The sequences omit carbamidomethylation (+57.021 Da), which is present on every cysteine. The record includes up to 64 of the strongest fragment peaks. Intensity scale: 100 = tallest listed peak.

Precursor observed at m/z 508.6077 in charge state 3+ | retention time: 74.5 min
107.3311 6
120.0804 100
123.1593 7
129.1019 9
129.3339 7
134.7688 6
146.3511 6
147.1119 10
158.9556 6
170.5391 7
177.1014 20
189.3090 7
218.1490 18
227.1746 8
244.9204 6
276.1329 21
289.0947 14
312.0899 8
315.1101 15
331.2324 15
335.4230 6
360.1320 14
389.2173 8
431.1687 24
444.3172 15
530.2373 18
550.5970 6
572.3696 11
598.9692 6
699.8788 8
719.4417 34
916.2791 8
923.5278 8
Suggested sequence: CGAAAVAGFFQILAK - high
Chemical formula: C70H110N18O18S; Calculated monoisotopic mass: 1522.7966 Da; Mass error: +3.0 ppm; Bond coverage: 11 of 14; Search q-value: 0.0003; Observed mass: 1522.801 Da
Peak labels: immonium F at 120.0804, y1-H2O at 129.1019, y1 at 147.1119, y2 at 218.1490, int IL at 227.1746, int FQ at 276.1329, b3 at 289.0947, y3 at 331.2324, b4 at 360.1320, int FQI at 389.2173, b5 at 431.1687, y4 at 444.3172, b6 at 530.2373, y5 at 572.3696, y6 at 719.4417, y8 at 923.5278

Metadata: The biological material was derived from Actinia fragacea. The proteins had been digested by trypsin. Acquired on Q Exactive HF.